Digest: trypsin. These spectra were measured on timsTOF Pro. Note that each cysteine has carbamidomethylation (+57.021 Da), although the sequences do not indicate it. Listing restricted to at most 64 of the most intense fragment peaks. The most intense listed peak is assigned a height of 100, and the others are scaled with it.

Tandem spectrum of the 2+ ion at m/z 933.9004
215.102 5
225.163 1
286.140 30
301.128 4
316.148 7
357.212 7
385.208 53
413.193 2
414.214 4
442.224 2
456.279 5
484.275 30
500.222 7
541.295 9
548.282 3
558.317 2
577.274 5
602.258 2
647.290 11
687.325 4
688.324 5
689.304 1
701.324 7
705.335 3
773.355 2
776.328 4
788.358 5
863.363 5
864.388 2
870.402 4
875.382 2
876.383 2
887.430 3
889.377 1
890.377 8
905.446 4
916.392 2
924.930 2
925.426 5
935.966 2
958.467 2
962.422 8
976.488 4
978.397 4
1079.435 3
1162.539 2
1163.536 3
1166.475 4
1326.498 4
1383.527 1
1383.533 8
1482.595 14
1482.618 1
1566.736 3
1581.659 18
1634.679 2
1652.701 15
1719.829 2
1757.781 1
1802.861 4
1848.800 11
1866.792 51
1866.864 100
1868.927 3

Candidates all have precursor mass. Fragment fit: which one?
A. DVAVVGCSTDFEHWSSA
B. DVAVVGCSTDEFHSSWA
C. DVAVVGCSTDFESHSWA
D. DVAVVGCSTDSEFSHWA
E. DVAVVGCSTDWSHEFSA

D = DVAVVGCSTDSEFSHWA. Totals of matched b and y ions: 18 for A, 18 for B, 19 for C, 22 for D and 18 for E.

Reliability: 99%
Ions assigned: y(3) (413.193) | y(4) (500.222) | y(5) (647.290) | y(6) (776.328) | y(7) (863.363) | y(8) (978.397) | y(9) (1079.435) | y(10) (1166.475) | y(11) (1326.498) | y(12) (1383.527) | y(13) (1482.595) | y(14) (1581.659) | y(15) (1652.701) | y(16)++ (876.383) | b(2) (215.102) | b(3) (286.140) | b(4) (385.208) | b(5) (484.275) | b(6) (541.295) | b(7) (701.324) | b(8) (788.358) | b(16)++ (889.377) | y(15)-H2O (1634.679) | a(4) (357.212) | a(5) (456.279) | precursor (1866.792)